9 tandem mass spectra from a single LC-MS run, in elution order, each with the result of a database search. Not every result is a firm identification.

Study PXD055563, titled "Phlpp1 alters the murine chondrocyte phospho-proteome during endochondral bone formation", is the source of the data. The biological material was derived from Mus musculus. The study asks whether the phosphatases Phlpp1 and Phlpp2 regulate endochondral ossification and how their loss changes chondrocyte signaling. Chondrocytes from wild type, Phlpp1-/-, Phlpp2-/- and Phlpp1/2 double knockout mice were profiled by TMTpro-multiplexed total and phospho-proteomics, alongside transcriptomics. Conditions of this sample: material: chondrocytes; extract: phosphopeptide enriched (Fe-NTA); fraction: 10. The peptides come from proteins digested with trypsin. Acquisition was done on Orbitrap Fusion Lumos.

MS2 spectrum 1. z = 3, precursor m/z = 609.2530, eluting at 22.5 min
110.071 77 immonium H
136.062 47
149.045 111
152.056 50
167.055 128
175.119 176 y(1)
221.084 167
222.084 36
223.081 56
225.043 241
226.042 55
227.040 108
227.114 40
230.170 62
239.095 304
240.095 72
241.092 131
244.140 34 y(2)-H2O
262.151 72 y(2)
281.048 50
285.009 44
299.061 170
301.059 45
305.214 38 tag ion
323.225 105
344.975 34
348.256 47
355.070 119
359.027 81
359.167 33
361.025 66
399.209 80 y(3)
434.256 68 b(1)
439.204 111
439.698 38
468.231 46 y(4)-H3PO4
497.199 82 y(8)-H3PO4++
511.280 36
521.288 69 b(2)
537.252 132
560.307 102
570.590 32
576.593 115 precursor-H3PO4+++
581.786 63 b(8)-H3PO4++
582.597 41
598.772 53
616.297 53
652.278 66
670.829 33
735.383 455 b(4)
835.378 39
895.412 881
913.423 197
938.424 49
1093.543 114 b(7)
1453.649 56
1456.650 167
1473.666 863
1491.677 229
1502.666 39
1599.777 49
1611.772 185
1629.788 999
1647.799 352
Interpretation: [TMTpro]-ESVDSRDS[Phospho]S[Phospho]HSR
Estimated confidence: good
Could also be: [TMTpro]-ESVDS[Phospho]RDSS[Phospho]HSR [speculative]
Localization is not certain.
Mods: a TMTpro tag on the N-terminus, phosphorylation on S8 and phosphorylation on S9
Backbone bonds with an ion: 7 of 11
Residues the ladder does not order: V3-D4, S5-D7

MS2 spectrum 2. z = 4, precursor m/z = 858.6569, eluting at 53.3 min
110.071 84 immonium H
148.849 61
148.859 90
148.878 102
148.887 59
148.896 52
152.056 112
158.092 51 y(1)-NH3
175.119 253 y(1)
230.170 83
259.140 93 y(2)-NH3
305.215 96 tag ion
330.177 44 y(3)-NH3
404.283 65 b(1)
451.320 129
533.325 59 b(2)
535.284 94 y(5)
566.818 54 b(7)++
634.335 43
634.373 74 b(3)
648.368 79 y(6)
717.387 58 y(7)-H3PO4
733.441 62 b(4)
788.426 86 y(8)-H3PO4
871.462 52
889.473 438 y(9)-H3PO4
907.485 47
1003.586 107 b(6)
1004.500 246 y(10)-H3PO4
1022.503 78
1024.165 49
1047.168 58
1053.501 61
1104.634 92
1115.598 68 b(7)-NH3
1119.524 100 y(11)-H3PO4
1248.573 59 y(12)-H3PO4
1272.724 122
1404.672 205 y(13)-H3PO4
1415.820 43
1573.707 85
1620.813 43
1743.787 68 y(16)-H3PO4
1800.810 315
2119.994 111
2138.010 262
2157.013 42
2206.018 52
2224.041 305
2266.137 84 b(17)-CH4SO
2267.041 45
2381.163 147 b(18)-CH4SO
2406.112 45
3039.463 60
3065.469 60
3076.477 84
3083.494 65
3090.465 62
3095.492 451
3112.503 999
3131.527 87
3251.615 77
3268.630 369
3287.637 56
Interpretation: [TMTpro]-VETVNREPLTM[Oxidation]HSDREDDTAS[Phospho]ISTATR
Estimated confidence: firm
Mods: a TMTpro tag on the N-terminus, oxidation on M11 and phosphorylation on S21
Backbone bonds with an ion: 9 of 26
Residues the ladder does not order: N5-R6, P8-S21, S23-T26

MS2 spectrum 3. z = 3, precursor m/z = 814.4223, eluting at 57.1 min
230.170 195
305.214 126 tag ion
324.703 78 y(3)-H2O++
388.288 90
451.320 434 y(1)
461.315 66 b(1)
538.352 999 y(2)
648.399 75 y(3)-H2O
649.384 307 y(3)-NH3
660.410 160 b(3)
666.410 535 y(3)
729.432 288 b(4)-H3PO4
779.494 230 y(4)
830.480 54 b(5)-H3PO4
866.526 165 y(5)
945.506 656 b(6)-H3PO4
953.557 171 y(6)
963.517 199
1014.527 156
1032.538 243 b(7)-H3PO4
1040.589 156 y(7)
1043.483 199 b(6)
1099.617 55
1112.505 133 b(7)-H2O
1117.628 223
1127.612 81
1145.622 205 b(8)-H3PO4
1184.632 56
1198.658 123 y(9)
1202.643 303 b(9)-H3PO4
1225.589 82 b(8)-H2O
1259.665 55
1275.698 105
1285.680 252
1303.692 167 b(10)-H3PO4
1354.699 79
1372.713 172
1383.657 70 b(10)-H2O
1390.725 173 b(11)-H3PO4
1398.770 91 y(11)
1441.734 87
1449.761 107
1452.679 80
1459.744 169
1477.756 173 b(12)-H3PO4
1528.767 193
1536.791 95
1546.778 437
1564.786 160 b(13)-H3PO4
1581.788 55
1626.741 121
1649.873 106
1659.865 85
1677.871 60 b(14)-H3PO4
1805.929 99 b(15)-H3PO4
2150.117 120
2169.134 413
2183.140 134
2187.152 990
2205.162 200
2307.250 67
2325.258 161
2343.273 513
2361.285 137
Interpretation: [TMTpro]-RAQS[Phospho]TDSLGTSSSLQSK[TMTpro]
Estimated confidence: fair
Could also be: [TMTpro]-RAQST[Phospho]DSLGTSSSLQSK[TMTpro] [speculative]
Localization is not certain.

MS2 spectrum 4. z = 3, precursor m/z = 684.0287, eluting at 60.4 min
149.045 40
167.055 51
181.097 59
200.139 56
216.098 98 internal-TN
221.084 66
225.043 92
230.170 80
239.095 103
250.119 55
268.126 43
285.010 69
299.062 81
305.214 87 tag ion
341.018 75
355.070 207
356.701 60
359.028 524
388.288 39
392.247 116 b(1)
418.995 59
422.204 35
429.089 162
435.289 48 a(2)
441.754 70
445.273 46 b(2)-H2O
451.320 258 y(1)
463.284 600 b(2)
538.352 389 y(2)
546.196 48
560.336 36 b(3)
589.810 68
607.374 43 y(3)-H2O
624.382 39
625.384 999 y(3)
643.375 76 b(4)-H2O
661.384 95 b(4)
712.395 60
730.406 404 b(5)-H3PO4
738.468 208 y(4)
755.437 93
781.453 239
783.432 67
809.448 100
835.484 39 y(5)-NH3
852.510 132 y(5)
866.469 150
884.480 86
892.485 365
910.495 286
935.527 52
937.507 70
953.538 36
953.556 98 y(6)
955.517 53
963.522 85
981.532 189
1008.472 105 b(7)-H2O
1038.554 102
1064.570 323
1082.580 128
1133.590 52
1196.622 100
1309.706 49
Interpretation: [TMTpro]-SAPTS[Phospho]PTATNISSK[TMTpro]
Estimated confidence: firm
Mods: a TMTpro tag on the N-terminus, phosphorylation on S5 and a TMTpro tag on K14
Backbone bonds with an ion: 10 of 13
Residues the ladder does not order: S5-A8

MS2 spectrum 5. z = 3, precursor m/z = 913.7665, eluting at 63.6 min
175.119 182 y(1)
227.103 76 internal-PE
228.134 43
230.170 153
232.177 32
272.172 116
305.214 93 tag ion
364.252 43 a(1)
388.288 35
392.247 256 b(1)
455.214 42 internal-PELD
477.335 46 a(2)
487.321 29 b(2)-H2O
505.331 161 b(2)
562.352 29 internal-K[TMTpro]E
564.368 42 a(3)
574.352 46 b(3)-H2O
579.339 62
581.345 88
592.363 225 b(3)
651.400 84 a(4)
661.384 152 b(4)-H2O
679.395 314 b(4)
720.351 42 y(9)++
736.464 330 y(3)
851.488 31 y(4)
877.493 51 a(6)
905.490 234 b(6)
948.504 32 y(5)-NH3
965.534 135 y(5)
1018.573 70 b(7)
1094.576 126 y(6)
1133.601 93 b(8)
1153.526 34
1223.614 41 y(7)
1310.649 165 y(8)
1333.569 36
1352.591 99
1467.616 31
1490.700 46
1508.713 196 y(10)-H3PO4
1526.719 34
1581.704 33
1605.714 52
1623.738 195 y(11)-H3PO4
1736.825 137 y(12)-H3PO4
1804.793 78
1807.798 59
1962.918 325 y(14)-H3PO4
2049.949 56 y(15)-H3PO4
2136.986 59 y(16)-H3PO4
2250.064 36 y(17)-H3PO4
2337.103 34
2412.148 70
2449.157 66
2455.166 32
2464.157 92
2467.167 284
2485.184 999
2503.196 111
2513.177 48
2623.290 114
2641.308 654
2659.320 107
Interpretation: [TMTpro]-SLSSPELDS[Phospho]ESEENDK[TMTpro]ER
Estimated confidence: firm
Mods: a TMTpro tag on the N-terminus, phosphorylation on S9 and a TMTpro tag on K16
Backbone bonds with an ion: 15 of 17
Residues the ladder does not order: P5-E6, K16-E17

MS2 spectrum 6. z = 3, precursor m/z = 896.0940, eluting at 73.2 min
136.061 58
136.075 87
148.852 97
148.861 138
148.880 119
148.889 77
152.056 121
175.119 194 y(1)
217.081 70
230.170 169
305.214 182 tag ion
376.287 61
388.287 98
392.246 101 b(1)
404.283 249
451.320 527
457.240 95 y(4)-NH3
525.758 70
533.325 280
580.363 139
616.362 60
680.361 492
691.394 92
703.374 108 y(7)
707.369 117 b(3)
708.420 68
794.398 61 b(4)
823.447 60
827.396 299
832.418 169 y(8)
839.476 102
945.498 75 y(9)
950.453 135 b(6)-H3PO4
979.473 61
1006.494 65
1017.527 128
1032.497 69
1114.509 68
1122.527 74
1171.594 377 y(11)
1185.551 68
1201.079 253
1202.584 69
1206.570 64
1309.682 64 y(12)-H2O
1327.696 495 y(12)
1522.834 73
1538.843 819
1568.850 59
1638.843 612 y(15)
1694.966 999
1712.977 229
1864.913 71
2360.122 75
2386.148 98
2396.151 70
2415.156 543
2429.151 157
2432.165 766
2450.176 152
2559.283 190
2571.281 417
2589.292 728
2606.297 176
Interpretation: [TMTpro]-SWESSS[Phospho]PVDRPELEAASPTTR
Estimated confidence: tentative
Could also be: [TMTpro]-SWESS[Phospho]SPVDRPELEAASPTTR [speculative]
Localization is not certain.

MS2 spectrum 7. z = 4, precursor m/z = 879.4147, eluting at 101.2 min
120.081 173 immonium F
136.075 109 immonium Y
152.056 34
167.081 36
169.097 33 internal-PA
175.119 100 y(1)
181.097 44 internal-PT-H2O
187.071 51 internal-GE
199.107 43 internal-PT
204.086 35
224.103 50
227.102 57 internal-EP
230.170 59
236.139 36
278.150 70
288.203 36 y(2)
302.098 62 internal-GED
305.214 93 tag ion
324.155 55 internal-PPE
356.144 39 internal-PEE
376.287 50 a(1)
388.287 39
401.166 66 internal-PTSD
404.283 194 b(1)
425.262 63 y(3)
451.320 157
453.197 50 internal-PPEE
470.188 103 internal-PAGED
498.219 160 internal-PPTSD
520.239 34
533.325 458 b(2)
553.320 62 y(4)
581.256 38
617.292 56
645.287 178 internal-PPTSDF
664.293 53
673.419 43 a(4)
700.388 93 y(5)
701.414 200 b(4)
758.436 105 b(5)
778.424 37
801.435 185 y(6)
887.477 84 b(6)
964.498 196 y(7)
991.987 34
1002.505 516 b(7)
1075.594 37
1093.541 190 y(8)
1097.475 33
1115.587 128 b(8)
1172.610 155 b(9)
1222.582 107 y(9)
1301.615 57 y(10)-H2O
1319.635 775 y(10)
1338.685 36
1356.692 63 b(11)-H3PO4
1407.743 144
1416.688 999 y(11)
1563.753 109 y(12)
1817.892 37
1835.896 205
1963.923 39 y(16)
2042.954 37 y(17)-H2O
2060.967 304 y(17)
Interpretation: [TMTpro]-VEPAGEDLGTT[Phospho]PPTSDFPPEEYTFQHLR
Estimated confidence: good
Could also be: [TMTpro]-VEPAGEDLGT[Phospho]TPPTSDFPPEEYTFQHLR [speculative]
Localization is not certain.
Mods: a TMTpro tag on the N-terminus and phosphorylation on T11
Backbone bonds with an ion: 22 of 27
Residues the ladder does not order: P3-A4, T10-T11, P13-D16

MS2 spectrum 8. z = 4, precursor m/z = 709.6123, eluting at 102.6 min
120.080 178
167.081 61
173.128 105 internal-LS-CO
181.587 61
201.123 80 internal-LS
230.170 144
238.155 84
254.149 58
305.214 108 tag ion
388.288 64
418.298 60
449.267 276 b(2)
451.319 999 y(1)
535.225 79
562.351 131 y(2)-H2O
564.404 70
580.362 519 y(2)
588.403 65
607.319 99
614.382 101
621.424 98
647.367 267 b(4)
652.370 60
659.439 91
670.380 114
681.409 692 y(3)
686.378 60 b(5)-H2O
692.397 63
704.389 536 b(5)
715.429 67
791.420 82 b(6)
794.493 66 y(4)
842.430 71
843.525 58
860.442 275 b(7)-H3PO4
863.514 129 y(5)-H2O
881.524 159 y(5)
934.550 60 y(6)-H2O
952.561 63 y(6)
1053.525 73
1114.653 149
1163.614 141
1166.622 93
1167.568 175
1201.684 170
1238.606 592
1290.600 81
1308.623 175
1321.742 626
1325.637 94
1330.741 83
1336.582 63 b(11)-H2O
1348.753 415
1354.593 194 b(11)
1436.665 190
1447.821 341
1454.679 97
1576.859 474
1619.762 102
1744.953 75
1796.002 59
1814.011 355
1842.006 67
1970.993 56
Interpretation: [TMTpro]-GSPTGSS[Phospho]PNNASELSLASLTEK[TMTpro]
Estimated confidence: good
Mods: a TMTpro tag on the N-terminus, phosphorylation on S7 and a TMTpro tag on K22
Backbone bonds with an ion: 11 of 21
Residues the ladder does not order: G1-S2, P3-T4, S7-A11, S12-L16

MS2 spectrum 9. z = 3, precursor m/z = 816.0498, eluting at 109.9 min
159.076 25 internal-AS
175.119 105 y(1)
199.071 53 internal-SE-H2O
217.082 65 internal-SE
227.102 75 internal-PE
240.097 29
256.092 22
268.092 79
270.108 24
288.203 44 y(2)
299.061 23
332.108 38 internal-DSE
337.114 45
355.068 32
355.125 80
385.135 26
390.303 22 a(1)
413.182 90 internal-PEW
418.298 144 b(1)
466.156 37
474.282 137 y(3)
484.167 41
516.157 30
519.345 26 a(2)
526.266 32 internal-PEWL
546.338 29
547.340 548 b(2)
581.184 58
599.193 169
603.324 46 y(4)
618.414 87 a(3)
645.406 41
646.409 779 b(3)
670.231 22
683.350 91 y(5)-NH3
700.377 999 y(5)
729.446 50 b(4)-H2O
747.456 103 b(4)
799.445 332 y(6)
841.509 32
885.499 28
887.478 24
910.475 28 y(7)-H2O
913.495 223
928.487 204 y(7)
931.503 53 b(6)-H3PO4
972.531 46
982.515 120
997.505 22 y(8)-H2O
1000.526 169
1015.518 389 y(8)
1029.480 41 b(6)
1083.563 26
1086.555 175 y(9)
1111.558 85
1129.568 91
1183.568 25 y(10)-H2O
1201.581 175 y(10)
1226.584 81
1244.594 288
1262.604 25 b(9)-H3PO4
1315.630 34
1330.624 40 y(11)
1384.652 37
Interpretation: [TMTpro]-LEVTS[Phospho]DSEDASEVPEWLR
Estimated confidence: good
Mods: a TMTpro tag on the N-terminus and phosphorylation on S5
Backbone bonds with an ion: 16 of 17
Residues the ladder does not order: S5-D6